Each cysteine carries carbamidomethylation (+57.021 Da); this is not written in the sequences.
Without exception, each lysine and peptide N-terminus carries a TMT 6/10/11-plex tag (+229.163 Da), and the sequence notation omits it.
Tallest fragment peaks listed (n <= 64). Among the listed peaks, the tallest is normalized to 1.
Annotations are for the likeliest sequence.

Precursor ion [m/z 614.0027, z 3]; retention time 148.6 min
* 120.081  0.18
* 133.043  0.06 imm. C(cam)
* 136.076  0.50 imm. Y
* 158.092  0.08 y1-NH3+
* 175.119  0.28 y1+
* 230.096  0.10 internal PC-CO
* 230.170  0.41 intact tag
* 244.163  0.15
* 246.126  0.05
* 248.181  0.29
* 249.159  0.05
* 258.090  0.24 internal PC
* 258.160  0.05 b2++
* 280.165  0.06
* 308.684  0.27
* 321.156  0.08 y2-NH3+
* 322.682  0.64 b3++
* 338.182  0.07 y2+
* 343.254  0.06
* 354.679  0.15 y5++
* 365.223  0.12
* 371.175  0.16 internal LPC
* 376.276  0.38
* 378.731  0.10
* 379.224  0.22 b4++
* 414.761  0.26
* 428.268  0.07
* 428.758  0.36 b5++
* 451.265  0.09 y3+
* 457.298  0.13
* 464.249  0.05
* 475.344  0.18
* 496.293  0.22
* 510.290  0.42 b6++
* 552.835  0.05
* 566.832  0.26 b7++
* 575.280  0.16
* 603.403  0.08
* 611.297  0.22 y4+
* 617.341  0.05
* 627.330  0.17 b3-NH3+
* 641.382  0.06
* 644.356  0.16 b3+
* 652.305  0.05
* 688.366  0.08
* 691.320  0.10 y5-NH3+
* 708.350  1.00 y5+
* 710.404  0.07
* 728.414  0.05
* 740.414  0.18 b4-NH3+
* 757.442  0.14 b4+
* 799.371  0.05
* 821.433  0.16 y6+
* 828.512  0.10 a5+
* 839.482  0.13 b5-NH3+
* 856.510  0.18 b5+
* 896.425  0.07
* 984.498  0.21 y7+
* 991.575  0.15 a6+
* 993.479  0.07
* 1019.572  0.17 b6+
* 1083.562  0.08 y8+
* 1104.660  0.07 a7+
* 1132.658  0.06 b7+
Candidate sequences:
1. REEIVYLPCIYR (almost certain)
Modifications: only the fixed ones; Chemical formula: C81[13C]4H135N20[15N]O22S; Precursor mass error: -2.9 ppm; Share of listed intensity explained: 68%; Bond coverage: 10 of 11; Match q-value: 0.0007; Protein: Methanethiol oxidase (SELENBP1, Q13228); Precursor neutral mass: 1838.986 Da; Order not shown by the fragments: R1-E2

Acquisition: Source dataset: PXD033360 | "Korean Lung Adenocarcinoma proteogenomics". Sample: Homo sapiens. The sample: material: lung tissue; clinical group: never-smoker lung adenocarcinoma without EGFR or ALK alteration; extract: tryptic peptides, high-pH reversed-phase fraction, global proteome; fraction: 18. Protease for the digest: trypsin. Acquired on Q Exactive with HCD.